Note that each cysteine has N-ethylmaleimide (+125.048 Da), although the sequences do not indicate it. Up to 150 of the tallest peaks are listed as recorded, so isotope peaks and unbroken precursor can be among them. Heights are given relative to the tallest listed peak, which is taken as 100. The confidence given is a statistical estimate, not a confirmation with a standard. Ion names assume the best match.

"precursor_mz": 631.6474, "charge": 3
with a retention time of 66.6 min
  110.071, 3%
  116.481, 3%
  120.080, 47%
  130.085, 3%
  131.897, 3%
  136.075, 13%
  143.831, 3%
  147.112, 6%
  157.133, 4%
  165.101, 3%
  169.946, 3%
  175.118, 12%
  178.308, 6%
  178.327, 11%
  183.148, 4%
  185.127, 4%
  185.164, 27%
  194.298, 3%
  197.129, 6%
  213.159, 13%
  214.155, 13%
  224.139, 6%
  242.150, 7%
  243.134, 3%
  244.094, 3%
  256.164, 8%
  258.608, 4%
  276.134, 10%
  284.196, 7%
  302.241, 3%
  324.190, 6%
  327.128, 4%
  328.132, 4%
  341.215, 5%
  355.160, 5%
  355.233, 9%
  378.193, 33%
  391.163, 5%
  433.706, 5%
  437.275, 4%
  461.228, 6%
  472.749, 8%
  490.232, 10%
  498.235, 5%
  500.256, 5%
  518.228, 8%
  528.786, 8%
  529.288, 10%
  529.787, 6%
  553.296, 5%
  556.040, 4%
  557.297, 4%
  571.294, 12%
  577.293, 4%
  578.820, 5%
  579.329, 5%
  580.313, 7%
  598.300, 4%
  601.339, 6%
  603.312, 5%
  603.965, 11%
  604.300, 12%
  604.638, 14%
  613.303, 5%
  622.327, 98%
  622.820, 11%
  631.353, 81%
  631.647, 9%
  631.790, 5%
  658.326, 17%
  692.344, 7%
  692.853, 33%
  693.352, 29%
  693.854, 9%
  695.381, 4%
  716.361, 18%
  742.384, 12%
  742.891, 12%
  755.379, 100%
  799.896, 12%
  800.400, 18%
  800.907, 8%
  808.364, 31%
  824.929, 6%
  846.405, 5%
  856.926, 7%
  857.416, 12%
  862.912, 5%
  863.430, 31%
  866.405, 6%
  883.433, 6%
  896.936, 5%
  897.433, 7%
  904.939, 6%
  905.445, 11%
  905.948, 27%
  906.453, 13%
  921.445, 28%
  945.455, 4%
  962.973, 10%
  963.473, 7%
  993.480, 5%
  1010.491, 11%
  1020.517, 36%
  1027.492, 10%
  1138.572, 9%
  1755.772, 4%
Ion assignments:
| m/z | ion |
|---|---|
| 110.071 | immonium H |
| 120.080 | immonium F |
| 136.075 | immonium Y |
| 175.118 | y1 |
| 378.193 | y7^2 |
| 391.163 | int(NEF) |
| 433.706 | y8-NH3^2 |
| 490.232 | int(VNEF) |
| 500.256 | y4 |
| 553.296 | int(PIVNE) |
| 571.294 | y5 |
| 577.293 | y15^3 |
| 631.647 | precursor^3 |
| 658.326 | y6 |
| 716.361 | b6 |
| 755.379 | y7 |
| 846.405 | b7-NH3 |
| 856.926 | y15-NH3^2 |
| 863.430 | b7 |
| 866.405 | y8-NH3 |
| 883.433 | y8 |
| 1010.491 | b8 |
Interpretation: YPIVNEFFQPSATSHR
Confidence: firm
Competing matches: nothing close
Precursor error: -0.7 ppm; Share of listed intensity explained: 29%; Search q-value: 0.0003

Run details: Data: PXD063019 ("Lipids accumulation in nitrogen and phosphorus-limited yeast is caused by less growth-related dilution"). The study covers Yarrowia lipolytica and Rhodotorula toruloides. Conditions of this sample: strain: IFO0880; material: cells; method: label-free data-dependent acquisition, Orbitrap Fusion Lumos. Enzyme: trypsin. For these spectra the fragmentation method was HCD.